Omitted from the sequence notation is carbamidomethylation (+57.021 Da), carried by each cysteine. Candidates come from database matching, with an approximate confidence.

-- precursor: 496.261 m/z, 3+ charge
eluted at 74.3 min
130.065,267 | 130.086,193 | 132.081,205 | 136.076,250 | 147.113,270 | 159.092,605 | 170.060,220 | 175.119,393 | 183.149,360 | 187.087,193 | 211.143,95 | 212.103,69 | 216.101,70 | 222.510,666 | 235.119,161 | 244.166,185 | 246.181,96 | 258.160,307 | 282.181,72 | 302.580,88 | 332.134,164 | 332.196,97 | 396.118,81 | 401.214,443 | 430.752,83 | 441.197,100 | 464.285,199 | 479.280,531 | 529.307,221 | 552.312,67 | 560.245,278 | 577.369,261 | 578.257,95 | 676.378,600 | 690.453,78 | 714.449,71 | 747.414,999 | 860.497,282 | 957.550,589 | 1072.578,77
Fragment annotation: 175.119 y1, 401.214 y3, 529.307 y4, 676.378 y5, 747.414 y6, 860.497 y7, 430.752 y7++, 957.550 y8, 479.280 y8++, 1072.578 y9, 258.160 a2, 183.149 internal-PL-CO, 211.143 internal-PL, 282.181 internal-PLA, 332.196 internal-LAF, 159.092 immonium W
Ranking:
  VWEDPLAFKPER - 0.98
Formula: C70H103N17O19
Calculated monoisotopic mass: 1485.7616 Da
Matched intensity: 57%
Bond coverage: 8 of 11
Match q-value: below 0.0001
Protein match: Cytochrome P450 89A2 (KK1_014363, A0A151SVX3)
Location: 421-432
Organism: Cajanus cajan
Observed mass: 1485.761 Da

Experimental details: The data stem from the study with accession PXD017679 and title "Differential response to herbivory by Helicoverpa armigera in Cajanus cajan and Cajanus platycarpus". The sample was sourced from Cajanus cajan. Recorded for this sample: material: leaf. Proteolytic enzyme: trypsin. MS used: Q Exactive HF.